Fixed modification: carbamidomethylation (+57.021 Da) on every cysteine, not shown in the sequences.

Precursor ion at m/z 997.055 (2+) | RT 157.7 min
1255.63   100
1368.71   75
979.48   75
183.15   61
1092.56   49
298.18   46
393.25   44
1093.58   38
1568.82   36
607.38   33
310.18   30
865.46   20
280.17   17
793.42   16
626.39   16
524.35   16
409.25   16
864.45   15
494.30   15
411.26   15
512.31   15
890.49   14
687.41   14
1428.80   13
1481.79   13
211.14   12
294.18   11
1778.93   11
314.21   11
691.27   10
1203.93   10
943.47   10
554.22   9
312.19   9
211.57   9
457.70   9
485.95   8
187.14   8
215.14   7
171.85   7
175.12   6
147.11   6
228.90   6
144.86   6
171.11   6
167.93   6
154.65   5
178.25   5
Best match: LTPISILYIDAGNNVVYK
Confidence: near certain, 99%
Other possibilities: none close
Molecular formula: C93H149N21O27 | Monoisotopic mass: 1992.0932 Da | Cleavages seen: 13 of 17 | Taxon: Homo sapiens | Order not shown by the fragments: L1-T2, G12-V15
Fragment matches:
  147.11 y1
  183.15 int PI-28
  187.14 a2
  211.14 int PI
  215.14 b2
  280.17 int PIS-18
  294.18 b3-18
  298.18 int PIS
  310.18 y2
  312.19 b3
  314.21 int ISI
  409.25 y3
  411.26 int PISI
  494.30 b5-18
  512.31 b5
  607.38 b6-18
  793.42 y7
  864.45 y8
  979.48 y9
  1092.56 y10
  1255.63 y11
  1368.71 y12
  1481.79 y13
  1568.82 y14

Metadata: The sample was sourced from Homo sapiens. Proteins were proteolysed with trypsin. Fragmentation type: HCD.